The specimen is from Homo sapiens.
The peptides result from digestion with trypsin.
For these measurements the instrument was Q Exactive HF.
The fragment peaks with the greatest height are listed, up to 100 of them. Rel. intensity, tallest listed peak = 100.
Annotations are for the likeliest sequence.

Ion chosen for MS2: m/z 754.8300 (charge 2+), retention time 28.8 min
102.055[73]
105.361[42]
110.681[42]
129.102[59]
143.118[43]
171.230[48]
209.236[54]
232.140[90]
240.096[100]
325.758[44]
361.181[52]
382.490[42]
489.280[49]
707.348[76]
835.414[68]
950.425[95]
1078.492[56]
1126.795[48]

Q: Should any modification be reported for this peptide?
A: Yes, it carries acetylation on the N-terminus.

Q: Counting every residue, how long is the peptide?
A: Residue count: 12.

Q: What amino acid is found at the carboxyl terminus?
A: Arginine (R).

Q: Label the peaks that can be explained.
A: 232.140 y2 +GR | 361.181 y3 +E | 489.280 y4 +K | 707.348 y6 +SM | 835.414 y7 +Q | 950.425 y8 +D | 1078.492 y9 +Q | 102.055 immonium E

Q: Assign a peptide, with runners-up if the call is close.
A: (+42.01)-MEQQDQSMKEGR
Match confidence: high

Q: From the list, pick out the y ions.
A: y2, y3, y4, y6, y7, y8 and y9.

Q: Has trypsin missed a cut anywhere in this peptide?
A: 1 (after K9).

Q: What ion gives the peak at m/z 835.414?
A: That's y7 at m/z 835.414, in other words the last 7 residues (QSMKEGR), charge 1+.